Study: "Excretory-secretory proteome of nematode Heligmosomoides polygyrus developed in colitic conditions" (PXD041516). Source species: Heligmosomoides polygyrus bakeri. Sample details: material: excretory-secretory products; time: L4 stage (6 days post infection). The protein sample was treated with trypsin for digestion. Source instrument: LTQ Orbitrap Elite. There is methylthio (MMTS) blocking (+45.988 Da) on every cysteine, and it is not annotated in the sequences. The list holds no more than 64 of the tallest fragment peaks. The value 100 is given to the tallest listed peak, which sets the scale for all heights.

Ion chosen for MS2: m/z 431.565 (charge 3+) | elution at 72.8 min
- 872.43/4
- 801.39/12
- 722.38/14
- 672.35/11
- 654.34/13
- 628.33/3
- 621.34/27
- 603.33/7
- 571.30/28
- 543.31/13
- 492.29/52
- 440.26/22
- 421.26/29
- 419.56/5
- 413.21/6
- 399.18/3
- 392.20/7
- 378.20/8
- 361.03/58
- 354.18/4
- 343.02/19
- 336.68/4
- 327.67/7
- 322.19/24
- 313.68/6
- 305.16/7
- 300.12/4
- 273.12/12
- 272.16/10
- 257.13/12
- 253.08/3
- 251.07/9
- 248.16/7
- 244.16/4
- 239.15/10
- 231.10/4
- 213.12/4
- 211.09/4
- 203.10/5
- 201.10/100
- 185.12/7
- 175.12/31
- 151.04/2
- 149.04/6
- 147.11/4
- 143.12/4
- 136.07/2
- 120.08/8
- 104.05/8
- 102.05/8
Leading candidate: VRPSMTEAVFR
Assignment confidence: very strong
PTMs: none | Calculated monoisotopic mass: 1291.6707 Da | Share of listed intensity explained: 47% | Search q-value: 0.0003 | Observed mass: 1291.673 Da | Residues whose order the peaks leave open: V1-S4, F10-R11
Peak assignments: 492.29 y4, 421.26 y3, 571.30 b5, 621.34 y5, 322.19 y2, 440.26 b4, 722.38 y6, 654.34 b6-H2O, 543.31 a5, 801.39 b7, 672.35 b6, 104.05 imm. M, 120.08 b2-NH3++, 102.05 imm. E, 305.16 y2-NH3, 327.67 b6-H2O++, 603.33 y5-H2O, 392.20 b7-H2O++, 336.68 b6++, 872.43 b8, 231.10 int. TE